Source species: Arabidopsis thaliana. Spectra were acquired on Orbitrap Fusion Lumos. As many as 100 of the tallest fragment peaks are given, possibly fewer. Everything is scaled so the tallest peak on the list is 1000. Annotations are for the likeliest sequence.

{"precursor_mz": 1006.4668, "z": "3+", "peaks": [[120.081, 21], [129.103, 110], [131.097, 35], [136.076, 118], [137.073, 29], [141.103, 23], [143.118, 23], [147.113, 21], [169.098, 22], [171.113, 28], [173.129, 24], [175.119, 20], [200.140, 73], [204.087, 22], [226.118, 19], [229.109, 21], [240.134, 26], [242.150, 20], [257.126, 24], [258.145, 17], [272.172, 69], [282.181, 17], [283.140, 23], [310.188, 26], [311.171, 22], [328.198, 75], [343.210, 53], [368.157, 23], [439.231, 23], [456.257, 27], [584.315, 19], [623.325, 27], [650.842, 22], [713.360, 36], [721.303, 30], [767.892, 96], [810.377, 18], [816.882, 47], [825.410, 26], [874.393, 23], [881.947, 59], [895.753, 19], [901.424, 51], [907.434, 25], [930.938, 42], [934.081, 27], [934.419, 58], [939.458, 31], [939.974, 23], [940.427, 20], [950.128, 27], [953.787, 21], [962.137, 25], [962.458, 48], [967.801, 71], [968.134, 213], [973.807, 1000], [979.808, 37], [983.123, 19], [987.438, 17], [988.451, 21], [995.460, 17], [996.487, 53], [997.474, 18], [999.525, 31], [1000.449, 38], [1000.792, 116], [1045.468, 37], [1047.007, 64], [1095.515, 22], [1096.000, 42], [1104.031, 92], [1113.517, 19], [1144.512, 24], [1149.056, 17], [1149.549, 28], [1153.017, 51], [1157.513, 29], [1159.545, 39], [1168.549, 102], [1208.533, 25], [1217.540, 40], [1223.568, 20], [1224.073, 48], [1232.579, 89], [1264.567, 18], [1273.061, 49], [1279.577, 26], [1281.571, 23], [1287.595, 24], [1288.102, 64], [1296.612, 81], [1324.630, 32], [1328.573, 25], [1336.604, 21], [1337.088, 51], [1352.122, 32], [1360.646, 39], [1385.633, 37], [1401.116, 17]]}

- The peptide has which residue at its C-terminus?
  R, arginine.

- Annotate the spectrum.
  175.119 y1 +R
272.172 y2 +P
343.210 y3 +A
721.303 y6 +PNS[Phospho]
816.882 y14(2+)
874.393 y15(2+) +D
930.938 y16(2+) +L
988.451 y17(2+) +D
1045.468 y18(2+) +N
1096.000 y19(2+) +T
1153.017 y20(2+) +N
1217.540 y21(2+) +E
1281.571 y22(2+) +Q
200.140 b2 +AK
328.198 b3 +Q
456.257 b4 +Q
584.315 b5 +Q
713.360 b6 +E
1157.513 b10
1385.633 b12 +LD
810.377 b14(2+) +SF
1149.056 b20(2+)
623.325 y6-H3PO4
650.842 y12-H3PO4(2+)
767.892 y14-H3PO4(2+)
825.410 y15-H3PO4(2+)
881.947 y16-H3PO4(2+)
939.458 y17-H3PO4(2+)
996.487 y18-H3PO4(2+)
1047.007 y19-H3PO4(2+)
1104.031 y20-H3PO4(2+)
1144.512 y20-NH3(2+)
1168.549 y21-H3PO4(2+)
1208.533 y21-H2O(2+)
1232.579 y22-H3PO4(2+)
1273.061 y22-NH3(2+)
1296.612 y23-H3PO4(2+)
1336.604 y23-H2O(2+)
1337.088 y23-NH3(2+)
1360.646 y24-H3PO4(2+)
1401.116 y24-NH3(2+)
310.188 b3-H2O
311.171 b3-NH3
439.231 b4-NH3
1324.630 b24-H3PO4(2+)
973.807 p-H3PO4(3+)
1000.792 p-NH3(3+)
141.103 internal AP-CO
169.098 internal AP
257.126 internal QQ
120.081 immonium F
939.974 y17-H3PO4(2+)+i
1149.549 b20(2+)+i

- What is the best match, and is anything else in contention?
  AKQQQENTNDLDSFFSSISRPNS[Phospho]APR
Match confidence: 90%

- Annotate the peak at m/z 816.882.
  That peak, m/z 816.882, is y14(2+): the last 14 residues (SFFSSISRPNSAPR), charge 2+.